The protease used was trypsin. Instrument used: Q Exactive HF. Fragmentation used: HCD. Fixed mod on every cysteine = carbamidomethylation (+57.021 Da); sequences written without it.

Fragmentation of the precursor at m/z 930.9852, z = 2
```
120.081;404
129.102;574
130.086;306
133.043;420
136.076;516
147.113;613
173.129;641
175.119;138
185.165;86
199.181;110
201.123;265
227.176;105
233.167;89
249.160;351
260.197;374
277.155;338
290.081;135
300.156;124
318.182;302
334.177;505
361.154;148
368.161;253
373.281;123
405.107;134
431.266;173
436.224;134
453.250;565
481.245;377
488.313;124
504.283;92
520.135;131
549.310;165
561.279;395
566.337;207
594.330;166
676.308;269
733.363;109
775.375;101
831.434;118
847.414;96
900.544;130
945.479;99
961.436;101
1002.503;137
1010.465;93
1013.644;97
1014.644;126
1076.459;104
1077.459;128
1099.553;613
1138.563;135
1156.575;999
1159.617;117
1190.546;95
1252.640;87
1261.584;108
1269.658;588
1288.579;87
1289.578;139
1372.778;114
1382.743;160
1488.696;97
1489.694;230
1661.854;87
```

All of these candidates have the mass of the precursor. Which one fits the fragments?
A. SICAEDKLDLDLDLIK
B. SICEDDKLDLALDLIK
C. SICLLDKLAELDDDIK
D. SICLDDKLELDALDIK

The peptide is SICEDDKLDLALDLIK (B).

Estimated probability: 99%
Ions assigned: y1-H2O = 129.102; y1-NH3 = 130.086; imm C(cam) = 133.043; y1 = 147.113; a2 = 173.129; b2 = 201.123; y2 = 260.197; internal-DLA = 300.156; b3 = 361.154; y3 = 373.281; internal-CED = 405.107; y4 = 488.313; internal-CEDD = 520.135; y8 = 900.544; b8 = 961.436; b9 = 1076.459; b9 M+1 = 1077.459; b13 = 1488.696